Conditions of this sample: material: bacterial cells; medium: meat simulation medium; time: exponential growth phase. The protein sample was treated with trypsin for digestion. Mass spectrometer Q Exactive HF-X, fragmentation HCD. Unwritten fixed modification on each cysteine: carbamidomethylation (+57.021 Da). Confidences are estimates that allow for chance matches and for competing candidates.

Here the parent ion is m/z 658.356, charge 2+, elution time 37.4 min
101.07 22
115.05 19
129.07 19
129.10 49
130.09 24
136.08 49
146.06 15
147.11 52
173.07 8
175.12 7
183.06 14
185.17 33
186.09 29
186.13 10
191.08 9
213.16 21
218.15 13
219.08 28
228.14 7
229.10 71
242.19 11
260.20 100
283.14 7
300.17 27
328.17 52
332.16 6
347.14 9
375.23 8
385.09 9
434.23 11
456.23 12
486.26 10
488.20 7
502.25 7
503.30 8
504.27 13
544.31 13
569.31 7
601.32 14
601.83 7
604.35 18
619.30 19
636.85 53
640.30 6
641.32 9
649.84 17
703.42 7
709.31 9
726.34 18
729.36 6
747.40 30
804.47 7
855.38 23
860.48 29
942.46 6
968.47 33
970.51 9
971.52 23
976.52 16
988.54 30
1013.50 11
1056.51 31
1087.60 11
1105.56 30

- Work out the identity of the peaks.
  147.11: y1 +K, 260.20: y2 +L, 375.23: y3 +D, 504.27: y4 +E, 619.30: y5 +D, 747.40: y6 +K, 860.48: y7 +I, 988.54: y8 +Q, 544.31: y9++ +V, 115.05: b1 +(+43.01)-A, 229.10: b2 +N, 328.17: b3 +V, 456.23: b4 +Q, 569.31: b5 +I, 1056.51: b9, 129.10: y1-H2O, 130.09: y1-NH3, 242.19: y2-H2O, 486.26: y4-H2O, 971.52: y8-NH3, 300.17: a3, 649.84: precursor-NH3++, 228.14: internal VQ, 488.20: internal KDED, 101.07: Q immonium

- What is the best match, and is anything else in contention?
  (+43.01)-ANVQIKDEDLK, 0.90

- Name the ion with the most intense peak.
  The peak at m/z 260.20 is the ion y2, which here means the last 2 residues (LK), charge 1+.

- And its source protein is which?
  Foldase protein PrsA (prsA, A0AAW9K2S6, Carnobacterium maltaromaticum), residues 269 to 279.

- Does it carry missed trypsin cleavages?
  1, on the C-terminal side of K6.

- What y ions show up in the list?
  y1, y2, y3, y4, y5, y6, y7, y8 and y9.